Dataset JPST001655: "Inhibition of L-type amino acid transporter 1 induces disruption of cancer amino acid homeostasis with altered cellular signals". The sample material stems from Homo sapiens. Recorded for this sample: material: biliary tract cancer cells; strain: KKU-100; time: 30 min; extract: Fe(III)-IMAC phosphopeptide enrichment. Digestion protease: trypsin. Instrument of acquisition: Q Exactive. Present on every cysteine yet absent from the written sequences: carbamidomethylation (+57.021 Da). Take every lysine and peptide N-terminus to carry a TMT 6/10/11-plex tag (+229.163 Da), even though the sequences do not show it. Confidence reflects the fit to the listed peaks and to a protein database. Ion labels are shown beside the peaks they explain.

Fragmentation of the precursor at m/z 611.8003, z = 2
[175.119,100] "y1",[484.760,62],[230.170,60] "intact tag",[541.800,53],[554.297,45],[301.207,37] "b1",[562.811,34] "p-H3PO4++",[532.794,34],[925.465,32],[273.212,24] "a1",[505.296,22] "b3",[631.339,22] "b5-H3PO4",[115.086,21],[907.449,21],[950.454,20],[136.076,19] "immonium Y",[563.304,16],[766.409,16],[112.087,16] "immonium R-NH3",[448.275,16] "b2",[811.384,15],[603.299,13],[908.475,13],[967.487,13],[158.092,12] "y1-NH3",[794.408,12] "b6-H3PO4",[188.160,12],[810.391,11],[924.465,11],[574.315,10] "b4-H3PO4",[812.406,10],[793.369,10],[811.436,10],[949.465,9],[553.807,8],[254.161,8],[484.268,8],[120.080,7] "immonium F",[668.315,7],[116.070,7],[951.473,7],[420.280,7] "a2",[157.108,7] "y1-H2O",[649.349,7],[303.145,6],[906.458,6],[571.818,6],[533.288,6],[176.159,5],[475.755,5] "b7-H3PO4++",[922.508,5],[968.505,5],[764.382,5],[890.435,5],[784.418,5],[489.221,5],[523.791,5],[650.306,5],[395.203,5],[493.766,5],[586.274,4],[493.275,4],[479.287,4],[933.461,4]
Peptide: AFGS(+79.97)GYRR
Estimated confidence: 85%
Next best: AFGSGY(+79.97)RR, probability 15%
Too few site-determining ions to place the modification firmly.
Molecular formula: C48[13C]4H81N15[15N]O16P
Calculated monoisotopic mass: 1221.5859 Da
Mass error: +0.2 ppm
Bonds covered: 4 of 7
Source protein: Eukaryotic translation initiation factor 4B (EIF4B, P23588)
Position in protein: 280-287
Taxon: Homo sapiens
Order not fixed by the main ion series: S4-R7